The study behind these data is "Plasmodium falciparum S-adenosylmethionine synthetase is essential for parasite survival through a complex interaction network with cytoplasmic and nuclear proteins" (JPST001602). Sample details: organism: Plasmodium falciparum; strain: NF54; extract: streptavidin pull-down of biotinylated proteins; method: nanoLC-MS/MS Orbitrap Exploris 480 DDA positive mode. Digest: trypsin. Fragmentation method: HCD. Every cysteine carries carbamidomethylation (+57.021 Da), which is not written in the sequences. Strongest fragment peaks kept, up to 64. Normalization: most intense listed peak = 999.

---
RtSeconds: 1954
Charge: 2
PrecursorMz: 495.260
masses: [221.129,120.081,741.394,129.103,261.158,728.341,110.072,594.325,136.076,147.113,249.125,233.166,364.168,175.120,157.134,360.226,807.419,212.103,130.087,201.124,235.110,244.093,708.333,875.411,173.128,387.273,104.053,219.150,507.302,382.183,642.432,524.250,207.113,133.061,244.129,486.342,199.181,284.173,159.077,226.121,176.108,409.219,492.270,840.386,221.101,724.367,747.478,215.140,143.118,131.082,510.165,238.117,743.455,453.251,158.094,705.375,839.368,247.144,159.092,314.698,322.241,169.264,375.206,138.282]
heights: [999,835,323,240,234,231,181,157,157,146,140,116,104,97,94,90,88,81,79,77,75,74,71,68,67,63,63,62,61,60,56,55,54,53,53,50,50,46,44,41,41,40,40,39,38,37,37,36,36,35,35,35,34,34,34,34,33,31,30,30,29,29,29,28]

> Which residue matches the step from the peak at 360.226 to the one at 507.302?
The gap is 147.076, which matches phenylalanine (F), residue mass 147.068.

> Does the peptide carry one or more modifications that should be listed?
No, there is none to report.

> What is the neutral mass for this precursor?
First m/z − 1.00728, then × 2: 988.505 Da.

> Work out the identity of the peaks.
221.129  a(2)
120.081  immonium F
741.394  y(6)
129.103  y(1)-18
261.158  y(2)
594.325  y(5)
147.113  y(1)
249.125  b(2)
360.226  y(3)
130.087  y(1)-17
235.110  int FS
219.150  int FV-28
507.302  y(4)
207.113  int FS-28
244.129  y(2)-17
724.367  y(6)-17
247.144  int FV

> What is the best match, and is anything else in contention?
TFFSFVNK - 0.99